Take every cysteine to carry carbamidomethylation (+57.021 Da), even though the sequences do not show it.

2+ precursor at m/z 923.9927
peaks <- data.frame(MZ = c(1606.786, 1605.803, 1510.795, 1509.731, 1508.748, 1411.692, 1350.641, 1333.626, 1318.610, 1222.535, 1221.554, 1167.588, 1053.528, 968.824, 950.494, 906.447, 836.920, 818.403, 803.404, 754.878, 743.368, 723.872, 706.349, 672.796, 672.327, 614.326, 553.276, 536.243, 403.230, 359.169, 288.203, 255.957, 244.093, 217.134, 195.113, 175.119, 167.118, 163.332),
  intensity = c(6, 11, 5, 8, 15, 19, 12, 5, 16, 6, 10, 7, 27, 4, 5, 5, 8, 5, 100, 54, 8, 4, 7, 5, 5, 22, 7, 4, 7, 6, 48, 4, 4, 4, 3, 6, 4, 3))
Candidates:
1. KIPPPFNPNVAGPDDIR (near certain)
Modifications: none | Elemental formula: C84H131N23O24 | Calculated mass: 1845.9737 Da | Matched intensity: 68% | Bonds covered: 9 of 16 | Measured neutral mass: 1845.971 Da | Order taken from the database: K1-I2, P5-N7, P8-V10, G12-D14
Fragment ions: 175.119: y1 +R, 288.203: y2 +I, 403.230: y3 +D, 672.327: y6 +GPD, 743.368: y7 +A, 1053.528: y10 +PNV, 1411.692: y13 +PFN, 706.349: y13^2+, 1508.748: y14 +P, 754.878: y14^2+, 1605.803: y15 +P, 803.404: y15^2+, 167.118: int. PP-CO, 195.113: int. PP, 359.169: int. PFN, 553.276: int. PPPFN

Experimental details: Sample: Homo sapiens. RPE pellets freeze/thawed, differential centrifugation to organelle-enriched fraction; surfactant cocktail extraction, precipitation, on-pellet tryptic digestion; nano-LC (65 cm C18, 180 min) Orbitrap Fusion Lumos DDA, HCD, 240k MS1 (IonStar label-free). Experimental condition: material: retinal pigment epithelium, organelle-enriched fraction; clinical group: early AMD (Minnesota Grading System stage 2). Protein cleavage by trypsin. The instrument was Orbitrap Fusion Lumos.